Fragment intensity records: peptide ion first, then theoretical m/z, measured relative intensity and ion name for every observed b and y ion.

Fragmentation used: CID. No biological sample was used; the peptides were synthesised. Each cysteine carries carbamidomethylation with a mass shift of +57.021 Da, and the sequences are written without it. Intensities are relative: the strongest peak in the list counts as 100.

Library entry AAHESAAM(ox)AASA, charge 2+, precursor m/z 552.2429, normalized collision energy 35
177.087  8 <y2+>, 248.124  1 <y3+>, 319.161  1 <y4+>, 393.166  2 <b8++>, 409.183  1 <b4+>, 428.685  18 <b9++>, 464.203  62 <b10++>, 466.197  4 <y5+>, 481.206  2 <y10++>, 496.215  2 <b5+>
507.719  100 <b11++>, 516.724  4 <y11++>, 537.234  3 <y6+>, 567.252  2 <b6+>, 638.289  3 <b7+>, 785.325  8 <b8+>, 856.362  8 <b9+>, 927.399  42 <b10+>

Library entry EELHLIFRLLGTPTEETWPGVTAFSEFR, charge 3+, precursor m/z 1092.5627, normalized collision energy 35
322.187  2 <y2+>, 509.235  1 <b4+>, 538.262  3 <y4+>, 555.783  3 <y10++>, 576.332  3 <b9++>, 622.320  3 <b5+>, 632.874  3 <b10++>, 648.822  2 <y11++>, 661.385  2 <b11++>, 685.330  4 <y5+>
699.346  2 <y12++>, 711.909  5 <b12++>, 735.404  5 <b6+>, 756.367  7 <y6+>, 763.867  1 <y13++>, 810.959  2 <b14++>, 828.389  3 <y14++>, 857.415  14 <y7+>, 875.480  5 <b15++>, 878.912  3 <y15++>
882.472  4 <b7+>, 927.439  19 <y16++>, 940.002  6 <b16++>, 956.484  5 <y8+>, 977.963  4 <y17++>, 990.525  19 <b17++>, 1006.473  8 <y18++>, 1013.505  7 <y9+>, 1038.573  7 <b8+>, 1063.016  6 <y19++>
1083.565  15 <b18++>, 1110.558  100 <y10+>, 1119.557  2 <y20++>, 1132.092  2 <b19++>, 1151.657  7 <b9+>, 1160.602  3 <b20++>, 1197.608  7 <y21++>, 1210.136  11 <b21++>, 1260.660  2 <b22++>, 1264.741  15 <b10+>
1271.142  8 <y22++>, 1296.179  3 <b23++>, 1296.637  16 <y11+>, 1321.763  7 <b11+>, 1327.684  11 <y23++>, 1369.713  3 <b24++>, 1384.226  6 <y24++>, 1397.685  34 <y12+>, 1413.229  5 <b25++>, 1422.810  17 <b12+>
1452.756  3 <y25++>, 1509.298  2 <y26++>, 1519.863  3 <b13+>, 1526.727  4 <y13+>, 1551.285  2 <b27++>, 1573.819  1 <y27++>, 1655.770  1 <y14+>, 1853.870  3 <y16+>, 1878.996  1 <b16+>

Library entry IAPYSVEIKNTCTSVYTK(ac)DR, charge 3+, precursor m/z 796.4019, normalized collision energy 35
460.251  15 <y3+>, 561.299  25 <y4+>, 586.274  5 <y9++>, 608.832  5 <b11++>, 631.345  10 <b6+>, 688.848  15 <b12++>, 693.820  10 <y11++>, 724.362  100 <y5+>, 739.371  10 <b13++>, 757.867  15 <y12++>
760.388  40 <b7+>, 782.887  5 <b14++>, 814.409  25 <y13++>, 823.431  50 <y6+>, 832.422  20 <b15++>, 873.472  15 <b8+>, 878.930  25 <y14++>, 910.463  20 <y7+>, 913.953  15 <b16++>, 928.465  15 <y15++>
964.477  10 <b17++>, 971.981  20 <y16++>, 1011.511  10 <y8+>, 1049.530  15 <b18++>, 1053.512  10 <y17++>, 1102.039  100 <y18++>, 1137.557  5 <y19++>

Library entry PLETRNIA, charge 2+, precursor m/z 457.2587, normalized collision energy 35
203.139  2 <y2+>, 211.144  26 <b2+>, 287.669  3 <y5++>, 340.187  12 <b3+>, 356.193  31 <b6++>, 408.732  1 <y7++>, 412.735  100 <b7++>, 441.234  3 <b4+>, 473.283  4 <y4+>, 574.331  25 <y5+>
597.336  5 <b5+>, 703.373  90 <y6+>, 711.378  13 <b6+>, 816.457  16 <y7+>, 824.462  2 <b7+>

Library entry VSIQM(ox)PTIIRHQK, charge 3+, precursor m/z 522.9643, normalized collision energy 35
187.108  8 <b2+>, 428.250  3 <b4+>, 496.804  19 <y8++>, 570.321  30 <y9++>, 575.286  2 <b5+>, 634.351  89 <y10++>, 690.893  100 <y11++>, 710.890  2 <b12++>, 734.409  79 <y12++>

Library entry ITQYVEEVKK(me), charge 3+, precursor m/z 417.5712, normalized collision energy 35
161.128  1 <y1+>, 194.650  2 <y3++>, 215.139  21 <b2+>, 259.171  2 <y4++>, 289.223  2 <y2+>, 323.692  2 <y5++>, 343.198  2 <b3+>, 373.226  7 <y6++>, 388.292  4 <y3+>, 454.758  37 <y7++>
506.261  2 <b4+>, 517.334  3 <y4+>, 518.787  89 <y8++>, 569.311  100 <y9++>, 646.377  4 <y5+>, 745.445  2 <y6+>, 908.509  2 <y7+>

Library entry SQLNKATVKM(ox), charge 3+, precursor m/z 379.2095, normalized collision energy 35
166.053  2 <y1+>, 216.098  30 <b2+>, 247.636  2 <y4++>, 283.154  2 <y5++>, 286.164  1 <b5++>, 294.148  3 <y2+>, 321.682  4 <b6++>, 329.182  3 <b3+>, 347.202  2 <y6++>, 372.206  4 <b7++>
393.217  7 <y3+>, 404.223  14 <y7++>, 443.225  2 <b4+>, 460.765  100 <y8++>, 494.264  12 <y4+>, 524.795  2 <y9++>, 565.301  3 <y5+>, 571.320  2 <b5+>, 642.357  1 <b6+>

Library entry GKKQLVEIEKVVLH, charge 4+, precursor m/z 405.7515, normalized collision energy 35
156.077  67 <y1+>, 186.124  10 <b2+>, 199.136  10 <y5+++>, 221.642  6 <b4++>, 234.152  31 <y4++>, 242.150  4 <y6+++>, 269.161  49 <y2+>, 278.184  10 <b5++>, 279.845  2 <y7+++>, 298.200  24 <y5++>
299.524  8 <b8+++>, 314.219  94 <b3+>, 327.719  47 <b6++>, 342.538  8 <b9+++>, 355.882  20 <y9+++>, 362.721  10 <y6++>, 368.229  67 <y3+>, 385.236  10 <b10+++>, 392.240  31 <b7++>, 393.576  16 <y10+++>
418.259  18 <b11+++>, 419.263  35 <y7++>, 436.262  8 <y11+++>, 442.277  35 <b4+>, 448.782  24 <b8++>, 451.282  12 <b12+++>, 467.298  71 <y4+>, 478.961  100 <y12+++>, 483.785  57 <y8++>, 488.976  43 <b13+++>
513.303  31 <b9++>, 521.659  18 <y13+++>, 533.319  75 <y9++>, 555.361  20 <b5+>, 577.351  61 <b10++>, 589.861  20 <y10++>, 595.393  20 <y5+>, 626.885  12 <b11++>, 653.890  4 <y11++>, 654.430  20 <b6+>
676.419  31 <b12++>, 724.435  10 <y6+>, 783.472  10 <b7+>, 837.519  4 <y7+>, 896.556  4 <b8+>, 1025.599  8 <b9+>

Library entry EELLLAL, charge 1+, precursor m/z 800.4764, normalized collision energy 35
372.177  8 <b3+>, 429.307  2 <y4+>, 485.261  16 <b4+>, 542.391  2 <y5+>, 598.345  53 <b5+>, 669.382  100 <b6+>

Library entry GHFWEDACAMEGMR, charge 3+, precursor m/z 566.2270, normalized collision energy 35
175.119  11 <y1+>, 195.088  1 <b2+>, 306.159  8 <y2+>, 312.136  18 <y5++>, 329.143  4 <b5++>, 342.156  4 <b3+>, 347.654  15 <y6++>, 363.181  61 <y3+>, 386.656  2 <b6++>, 422.175  28 <b7++>
427.669  34 <y7++>, 463.188  7 <y8++>, 492.223  77 <y4+>, 502.190  67 <b8++>, 520.702  10 <y9++>, 528.235  21 <b4+>, 537.709  100 <b9++>, 585.223  3 <y10++>, 603.229  64 <b10++>, 623.264  63 <y5+>
657.278  7 <b5+>, 667.750  74 <b11++>, 678.263  7 <y11++>, 694.301  48 <y6+>, 696.261  22 <b12++>, 761.781  30 <b13++>, 772.305  8 <b6+>, 820.326  5 <y13++>, 843.342  18 <b7+>, 854.332  22 <y7+>
925.369  1 <y8+>, 1003.373  10 <b8+>, 1074.410  11 <b9+>, 1205.450  1 <b10+>